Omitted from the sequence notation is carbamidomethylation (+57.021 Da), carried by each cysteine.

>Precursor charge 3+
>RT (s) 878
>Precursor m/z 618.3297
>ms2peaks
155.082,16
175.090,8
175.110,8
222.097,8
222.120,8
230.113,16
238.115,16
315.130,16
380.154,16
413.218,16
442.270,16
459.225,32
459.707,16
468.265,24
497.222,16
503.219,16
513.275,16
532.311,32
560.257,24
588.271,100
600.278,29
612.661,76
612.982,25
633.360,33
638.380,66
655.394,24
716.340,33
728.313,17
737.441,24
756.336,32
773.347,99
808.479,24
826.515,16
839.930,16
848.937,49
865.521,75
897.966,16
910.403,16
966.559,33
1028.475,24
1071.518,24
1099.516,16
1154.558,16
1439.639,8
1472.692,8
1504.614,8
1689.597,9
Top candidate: RGSTGEQGPTGAVGLRGPR
Posterior probability: 0.99
Other candidates: none
Mods: none
Formula: C75H129N29O26
Monoisotopic mass: 1851.9664 Da
Mass error: +0.5 ppm
Cleavages seen: 9 of 18
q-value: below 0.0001
Observed mass: 1851.967 Da
Interpreted peaks: 155.082: internal GP, 230.113: internal TGA, 315.130: internal GEQ, 459.225: b5, 468.265: y4-NH3, 532.311: y11-NH3++, 588.271: b6, 612.661: parent-NH3+++, 633.360: y13++, 638.380: y6-NH3, 655.394: y6, 716.340: b7, 737.441: y7-NH3, 756.336: b8-NH3, 773.347: b8, 808.479: y8-NH3, 839.930: b18++, 848.937: y18++, 966.559: y10-NH3, 1028.475: b11, 1071.518: a12, 1099.516: b12

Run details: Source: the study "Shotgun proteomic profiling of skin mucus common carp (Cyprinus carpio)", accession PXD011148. The sample comes from Cyprinus carpio. The sample: material: skin mucus; treatment: non-exposed control; group: non-exposed control. Digest: trypsin. Spectra from TripleTOF 5600.